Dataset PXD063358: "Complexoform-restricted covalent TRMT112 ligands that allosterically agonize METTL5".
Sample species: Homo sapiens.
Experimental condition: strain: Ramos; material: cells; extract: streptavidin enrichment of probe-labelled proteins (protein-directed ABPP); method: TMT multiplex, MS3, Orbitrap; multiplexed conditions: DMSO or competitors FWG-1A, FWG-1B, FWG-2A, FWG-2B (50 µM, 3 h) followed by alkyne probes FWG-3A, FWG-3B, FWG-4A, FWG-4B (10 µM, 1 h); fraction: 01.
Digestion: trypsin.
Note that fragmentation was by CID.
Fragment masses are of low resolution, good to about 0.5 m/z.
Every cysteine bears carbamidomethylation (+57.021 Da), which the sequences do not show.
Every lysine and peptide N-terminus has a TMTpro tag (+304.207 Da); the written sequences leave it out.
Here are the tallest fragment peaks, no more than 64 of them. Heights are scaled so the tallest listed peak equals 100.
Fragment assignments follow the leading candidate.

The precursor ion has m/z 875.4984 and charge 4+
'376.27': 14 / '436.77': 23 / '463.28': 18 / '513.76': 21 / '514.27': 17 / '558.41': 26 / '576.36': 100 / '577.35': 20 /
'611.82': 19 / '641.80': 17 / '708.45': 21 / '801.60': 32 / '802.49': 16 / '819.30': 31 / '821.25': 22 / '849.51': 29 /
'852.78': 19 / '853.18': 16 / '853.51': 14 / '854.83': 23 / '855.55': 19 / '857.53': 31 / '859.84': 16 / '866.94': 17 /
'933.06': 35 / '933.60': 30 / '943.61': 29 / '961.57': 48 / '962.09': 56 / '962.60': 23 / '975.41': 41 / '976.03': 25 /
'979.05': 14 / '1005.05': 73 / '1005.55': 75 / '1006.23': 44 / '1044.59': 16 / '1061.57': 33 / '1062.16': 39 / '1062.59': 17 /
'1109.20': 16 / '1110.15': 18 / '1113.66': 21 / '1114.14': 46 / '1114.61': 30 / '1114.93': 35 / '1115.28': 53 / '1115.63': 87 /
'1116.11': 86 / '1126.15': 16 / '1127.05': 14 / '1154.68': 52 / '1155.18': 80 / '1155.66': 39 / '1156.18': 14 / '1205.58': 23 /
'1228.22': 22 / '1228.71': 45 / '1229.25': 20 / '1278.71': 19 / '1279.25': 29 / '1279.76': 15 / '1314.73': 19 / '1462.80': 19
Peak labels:
376.27  b1
463.28  b2
558.41  b3-H2O
576.36  b3
577.35  b3 13C
611.82  y11^2+
708.45  y17^3+
801.60  b5
802.49  b5 13C
819.30  y20^3+
853.18  y21^3+
855.55  b6-NH3
857.53  b15-H2O^2+
866.94  b15^2+
933.06  y14^2+
943.61  b7
961.57  y15^2+
975.41  y25^3+
979.05  b23^3+
1005.55  y16^2+
1044.59  b8
1061.57  y17^2+
1109.20  b27^3+
1126.15  y18^2+
1154.68  y19^2+
1205.58  y11-NH3
1228.22  y20^2+
1278.71  y21^2+
1314.73  y22^2+
1462.80  y25^2+ or a12
Top candidate: ASLPQAATFGELSGPLKPGSPYRPPVPR (99%)
Mods: only the fixed ones; Formula: C148[13C]14H258N38[15N]4O43; Calculated monoisotopic mass: 3497.9644 Da; Mass error: +0.0 ppm; Matched intensity: 43%; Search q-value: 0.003; Neutral mass: 3497.964 Da